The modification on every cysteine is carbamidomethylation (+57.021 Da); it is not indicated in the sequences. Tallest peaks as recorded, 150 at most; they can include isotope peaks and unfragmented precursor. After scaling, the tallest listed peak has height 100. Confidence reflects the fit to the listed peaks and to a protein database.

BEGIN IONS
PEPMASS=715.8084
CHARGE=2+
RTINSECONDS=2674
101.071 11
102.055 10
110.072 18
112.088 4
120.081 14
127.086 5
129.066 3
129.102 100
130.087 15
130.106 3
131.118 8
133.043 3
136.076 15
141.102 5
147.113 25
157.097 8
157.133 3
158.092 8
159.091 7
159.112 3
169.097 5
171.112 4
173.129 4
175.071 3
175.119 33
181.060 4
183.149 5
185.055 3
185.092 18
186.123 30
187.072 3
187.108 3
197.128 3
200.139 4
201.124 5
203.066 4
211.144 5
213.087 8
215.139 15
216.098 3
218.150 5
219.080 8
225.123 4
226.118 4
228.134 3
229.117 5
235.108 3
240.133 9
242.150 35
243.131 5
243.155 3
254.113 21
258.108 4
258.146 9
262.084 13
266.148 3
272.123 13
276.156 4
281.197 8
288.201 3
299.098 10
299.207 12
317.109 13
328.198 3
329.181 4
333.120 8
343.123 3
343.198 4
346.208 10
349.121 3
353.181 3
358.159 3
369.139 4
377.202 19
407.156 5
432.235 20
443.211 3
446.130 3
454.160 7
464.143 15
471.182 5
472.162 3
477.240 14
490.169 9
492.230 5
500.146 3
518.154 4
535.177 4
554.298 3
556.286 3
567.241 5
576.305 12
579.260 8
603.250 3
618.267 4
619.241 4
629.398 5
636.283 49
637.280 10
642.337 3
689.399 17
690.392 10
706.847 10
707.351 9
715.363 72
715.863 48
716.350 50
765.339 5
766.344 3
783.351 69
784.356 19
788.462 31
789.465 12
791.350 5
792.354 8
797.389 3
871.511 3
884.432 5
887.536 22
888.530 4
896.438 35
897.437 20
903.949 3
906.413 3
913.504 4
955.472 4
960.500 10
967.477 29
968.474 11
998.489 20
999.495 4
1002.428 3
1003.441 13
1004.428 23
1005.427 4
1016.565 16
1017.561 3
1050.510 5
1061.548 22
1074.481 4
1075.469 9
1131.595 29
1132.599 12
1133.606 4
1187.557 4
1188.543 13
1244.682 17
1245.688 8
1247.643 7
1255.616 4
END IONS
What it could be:
* DSNM[Oxidation]ALFGSDTEK (prob. 99%)
Molecular formula: C58H91N15O25S; Share of listed intensity explained: 33%; Backbone bonds with an ion: 11 of 12; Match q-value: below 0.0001; Protein: Actin-modulator (DPMN_004108, A0A9D4RVD9); Location: 65-77; Taxon: Dreissena polymorpha; Measured neutral mass: 1429.602 Da; Residues the ladder does not order: D1-S2
Peak identities: 102.055 -> imm(E), 120.081 -> imm(F), 129.102 -> y1-H2O, 130.087 -> y1-NH3, 130.106 -> y1-H2O 13C, 147.113 -> y1, 175.071 -> a2, 185.055 -> b2-H2O, 203.066 -> b2, 258.146 -> y2-H2O, 276.156 -> y2, 299.098 -> b3-H2O, 317.109 -> b3, 333.120 -> int(NM[Oxidation]A), 377.202 -> y3, 407.156 -> int(FGSD), 446.130 -> b4-H2O, 464.143 -> b4, 471.182 -> b5-CH4SO, 492.230 -> y4, 518.154 -> b5-NH3, 535.177 -> b5, 579.260 -> y5, 618.267 -> y6-H2O, 636.283 -> y6, 765.339 -> y7-H2O, 766.344 -> y7-H2O 13C, 783.351 -> y7, 784.356 -> y7 13C, 896.438 -> y8, 897.437 -> y8 13C, 967.477 -> y9, 968.474 -> y9 13C, 1050.510 -> y10-CH4SO

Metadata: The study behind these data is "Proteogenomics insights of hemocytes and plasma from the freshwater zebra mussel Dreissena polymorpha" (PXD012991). The sample was taken from Dreissena polymorpha. Protein digestion was performed with trypsin. Which instrument? Q Exactive.